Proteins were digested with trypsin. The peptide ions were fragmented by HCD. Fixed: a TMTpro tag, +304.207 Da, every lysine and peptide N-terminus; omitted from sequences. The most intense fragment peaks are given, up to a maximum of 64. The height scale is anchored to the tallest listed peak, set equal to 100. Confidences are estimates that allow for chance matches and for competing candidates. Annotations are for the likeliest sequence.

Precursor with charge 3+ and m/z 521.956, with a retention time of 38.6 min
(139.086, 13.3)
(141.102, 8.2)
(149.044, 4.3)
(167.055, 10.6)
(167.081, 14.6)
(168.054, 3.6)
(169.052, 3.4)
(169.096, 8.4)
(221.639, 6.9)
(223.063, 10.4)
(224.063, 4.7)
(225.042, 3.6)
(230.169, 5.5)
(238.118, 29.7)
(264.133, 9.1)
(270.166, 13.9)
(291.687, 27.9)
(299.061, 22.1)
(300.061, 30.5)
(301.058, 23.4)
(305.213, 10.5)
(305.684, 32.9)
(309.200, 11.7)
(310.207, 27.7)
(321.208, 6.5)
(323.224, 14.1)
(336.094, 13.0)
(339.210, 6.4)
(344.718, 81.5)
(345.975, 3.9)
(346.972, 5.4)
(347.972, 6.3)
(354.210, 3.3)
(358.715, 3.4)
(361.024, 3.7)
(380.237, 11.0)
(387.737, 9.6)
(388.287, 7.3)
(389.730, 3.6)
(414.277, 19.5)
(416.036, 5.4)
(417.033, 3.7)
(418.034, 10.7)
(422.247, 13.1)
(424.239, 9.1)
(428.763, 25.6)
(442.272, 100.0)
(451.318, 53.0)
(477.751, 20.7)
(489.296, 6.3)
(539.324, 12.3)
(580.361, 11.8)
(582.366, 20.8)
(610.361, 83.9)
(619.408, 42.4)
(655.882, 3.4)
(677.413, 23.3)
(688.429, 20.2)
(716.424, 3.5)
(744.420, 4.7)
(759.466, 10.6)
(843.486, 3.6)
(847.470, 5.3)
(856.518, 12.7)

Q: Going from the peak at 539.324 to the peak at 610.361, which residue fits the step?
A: Gap: 71.037 | Match: alanine (A) | Residue mass: 71.037

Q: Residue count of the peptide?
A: Peptide length = 9 residues.

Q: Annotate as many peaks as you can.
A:
internal-PA-CO: 141.102
internal-PA: 169.096
b1++: 221.639
b2++: 270.166
tag ion: 305.213
b3++: 305.684
y3++: 310.207
internal-PAS(ph): 336.094
y4-H3PO4++: 344.718
b4++: 354.210
y5-H3PO4++: 380.237
b5++: 389.730
a1: 414.277
b6-H3PO4++: 424.239
y6-H3PO4++: 428.763
b1: 442.272
y1: 451.318
y6++: 477.751
p-H3PO4+++: 489.296
b2: 539.324
a3: 582.366
b3: 610.361
y3: 619.408
y4-H3PO4: 688.429
y5-H3PO4: 759.466
b6-H3PO4: 847.470
y6-H3PO4: 856.518

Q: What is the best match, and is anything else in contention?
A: HPAPAS(ph)PAK
P(correct): 0.99

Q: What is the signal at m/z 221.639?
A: Identity of m/z 221.639: b1++ - the first residue (H), charge 2+.